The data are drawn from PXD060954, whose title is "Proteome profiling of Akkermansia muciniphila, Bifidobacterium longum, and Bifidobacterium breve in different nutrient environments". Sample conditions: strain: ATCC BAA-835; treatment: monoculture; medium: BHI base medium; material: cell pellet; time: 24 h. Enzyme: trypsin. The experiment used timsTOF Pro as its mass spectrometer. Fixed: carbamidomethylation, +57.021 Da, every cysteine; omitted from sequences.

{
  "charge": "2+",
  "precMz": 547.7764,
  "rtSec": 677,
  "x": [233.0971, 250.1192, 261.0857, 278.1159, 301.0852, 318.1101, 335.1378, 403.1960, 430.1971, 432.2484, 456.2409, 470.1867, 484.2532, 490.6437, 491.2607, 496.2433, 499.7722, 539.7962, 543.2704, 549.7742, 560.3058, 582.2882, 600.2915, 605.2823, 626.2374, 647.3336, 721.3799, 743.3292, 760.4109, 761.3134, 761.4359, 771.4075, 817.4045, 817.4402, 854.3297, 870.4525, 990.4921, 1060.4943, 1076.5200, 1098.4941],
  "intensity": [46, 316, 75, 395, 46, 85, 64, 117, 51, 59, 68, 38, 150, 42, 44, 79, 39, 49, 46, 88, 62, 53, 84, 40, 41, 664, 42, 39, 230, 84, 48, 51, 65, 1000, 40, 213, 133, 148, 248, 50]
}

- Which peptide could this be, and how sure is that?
  NYGLSQDVAK
Conf.: 99%

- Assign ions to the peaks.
  250.1192 a2; 261.0857 b2-NH3; 278.1159 b2; 318.1101 b3-NH3; 335.1378 b3; 430.1971 int. SQDV; 432.2484 y4; 543.2704 y5-NH3; 560.3058 y5; 647.3336 y6; 760.4109 y7; 761.3134 b7-NH3; 817.4402 y8

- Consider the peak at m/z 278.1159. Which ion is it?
  The peak at m/z 278.1159 is b2: the first 2 residues (NY), charge 1+.